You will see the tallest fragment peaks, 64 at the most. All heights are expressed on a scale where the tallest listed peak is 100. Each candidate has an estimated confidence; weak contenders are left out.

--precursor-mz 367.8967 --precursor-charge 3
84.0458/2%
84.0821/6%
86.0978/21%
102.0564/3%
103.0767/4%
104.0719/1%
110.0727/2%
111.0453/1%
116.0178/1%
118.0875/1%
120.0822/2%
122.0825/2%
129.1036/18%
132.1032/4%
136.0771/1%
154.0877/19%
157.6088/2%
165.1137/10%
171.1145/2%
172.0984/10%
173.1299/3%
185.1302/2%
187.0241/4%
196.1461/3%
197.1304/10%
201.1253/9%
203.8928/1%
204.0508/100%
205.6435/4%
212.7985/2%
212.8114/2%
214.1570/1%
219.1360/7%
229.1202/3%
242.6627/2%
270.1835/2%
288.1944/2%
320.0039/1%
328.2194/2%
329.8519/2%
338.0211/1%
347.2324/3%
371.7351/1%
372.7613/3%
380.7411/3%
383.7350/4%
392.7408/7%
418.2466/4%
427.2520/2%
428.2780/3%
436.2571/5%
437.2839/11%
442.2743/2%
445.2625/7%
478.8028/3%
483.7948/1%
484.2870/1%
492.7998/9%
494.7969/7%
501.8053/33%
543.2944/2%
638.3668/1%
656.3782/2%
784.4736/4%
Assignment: VEERKIKSL, 0.99
Elemental formula: C48H88N14O15
Precursor error: +11.7 ppm
Matched intensity: 33%
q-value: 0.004
Observed mass: 1100.668 Da
Order taken from the database: R4-I6
Peak assignments:
132.1032	y1
219.1360	y2
347.2324	y3
372.7613	y6 2+
437.2839	y7 2+
501.8053	y8 2+
229.1202	b2
442.2743	b7 2+
165.1137	y3-H2O 2+
428.2780	y7-H2O 2+
492.7998	y8-H2O 2+
201.1253	a2
543.2944	EERK internal
84.0458	E-H2O immonium
84.0821	K-NH3 immonium
86.0978	L/I immonium
102.0564	E immonium

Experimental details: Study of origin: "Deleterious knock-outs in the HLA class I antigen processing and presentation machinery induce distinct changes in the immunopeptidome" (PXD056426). Sample origin: Homo sapiens. Sample details: strain: HAP1; material: cultured cells; extract: HLA class I immunopeptides (W6/32 immunoprecipitation). Protease digestion: not performed. The fragmentation method was HCD, and the measurements were made on Q Exactive HF.